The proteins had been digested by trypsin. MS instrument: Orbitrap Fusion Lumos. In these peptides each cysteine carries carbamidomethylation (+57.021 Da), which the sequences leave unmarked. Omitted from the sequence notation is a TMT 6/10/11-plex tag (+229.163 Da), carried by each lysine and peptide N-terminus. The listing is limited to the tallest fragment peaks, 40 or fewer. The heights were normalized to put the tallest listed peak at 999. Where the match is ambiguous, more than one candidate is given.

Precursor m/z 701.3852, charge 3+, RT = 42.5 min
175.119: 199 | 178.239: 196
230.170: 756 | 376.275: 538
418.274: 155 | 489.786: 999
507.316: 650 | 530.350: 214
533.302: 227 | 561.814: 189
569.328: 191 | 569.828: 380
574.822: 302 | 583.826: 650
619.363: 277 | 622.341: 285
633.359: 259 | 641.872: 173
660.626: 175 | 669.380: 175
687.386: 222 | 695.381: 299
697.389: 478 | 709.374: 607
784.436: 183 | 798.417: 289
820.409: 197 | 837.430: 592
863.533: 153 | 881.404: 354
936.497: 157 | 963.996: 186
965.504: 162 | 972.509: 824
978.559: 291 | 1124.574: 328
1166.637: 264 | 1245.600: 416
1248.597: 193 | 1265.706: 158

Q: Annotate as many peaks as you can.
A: y1 (376.275); y2 (507.316); y3 (622.341); y4 (709.374); y5 (837.430); y6 (936.497); y8 (1124.574); b3 (863.533); b4 (978.559); b4(2+) (489.786); b5(2+) (533.302); b6 (1166.637); b6(2+) (583.826); b7 (1265.706); b7(2+) (633.359); b8(2+) (697.389); b10(2+) (798.417); y5-NH3 (820.409); b6-H2O(2+) (574.822); precursor-H2O(3+) (695.381); cleaved tag (230.170)

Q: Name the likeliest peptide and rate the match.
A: KFEDSTVQSDMK
Reliability: 0.99

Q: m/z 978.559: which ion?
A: Peak at m/z 978.559, assigned b4: the first 4 residues (KFED), charge 1+.

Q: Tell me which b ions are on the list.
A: b3, b4, b5, b6, b7, b8 and b10.